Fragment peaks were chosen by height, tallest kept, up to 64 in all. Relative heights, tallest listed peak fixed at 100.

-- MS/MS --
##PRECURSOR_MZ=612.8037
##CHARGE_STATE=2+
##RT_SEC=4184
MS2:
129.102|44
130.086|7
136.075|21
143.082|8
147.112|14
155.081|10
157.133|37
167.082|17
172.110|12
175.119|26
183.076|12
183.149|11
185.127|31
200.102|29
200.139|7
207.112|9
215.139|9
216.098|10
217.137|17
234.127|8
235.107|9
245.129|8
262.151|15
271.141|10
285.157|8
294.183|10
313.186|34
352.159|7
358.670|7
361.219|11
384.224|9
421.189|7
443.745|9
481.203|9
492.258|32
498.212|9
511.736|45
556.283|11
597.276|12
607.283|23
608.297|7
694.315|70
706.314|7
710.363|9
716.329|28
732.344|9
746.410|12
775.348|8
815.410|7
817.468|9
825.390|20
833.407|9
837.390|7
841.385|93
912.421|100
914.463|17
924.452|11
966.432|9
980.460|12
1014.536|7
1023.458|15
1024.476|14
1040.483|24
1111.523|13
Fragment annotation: y1 +R (175.119), y2 +S (262.151), y3 +V (361.219), y4 +M (492.258), y5 +D (607.283), y6 +S (694.315), y7 +F (841.385), y7^2 (421.189), y8 +A (912.421), y9 +Q (1040.483), y10 +A (1111.523), b2 +LA (185.127), b3 +Q (313.186), b4 +A (384.224), y2-NH3 (245.129), y9-NH3 (1023.458), y9-H2O^2 (511.736), b7-NH3 (716.329), a2 (157.133), int(AQ) (200.102), int(FS-CO) (207.112), int(FS) (235.107), int(AQA) (271.141)
Suggested sequence: LAQAFSDMVSR
Confidence in the match: very high
Chemical formula: C52H85N15O17S
Explained intensity: 59%
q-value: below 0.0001
Neutral mass: 1223.593 Da
Residues the ladder does not order: none

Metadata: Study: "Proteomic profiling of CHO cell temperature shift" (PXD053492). Source organism: Cricetulus griseus. Cleavage enzyme: trypsin. How were the spectra acquired? On Orbitrap Eclipse, using HCD.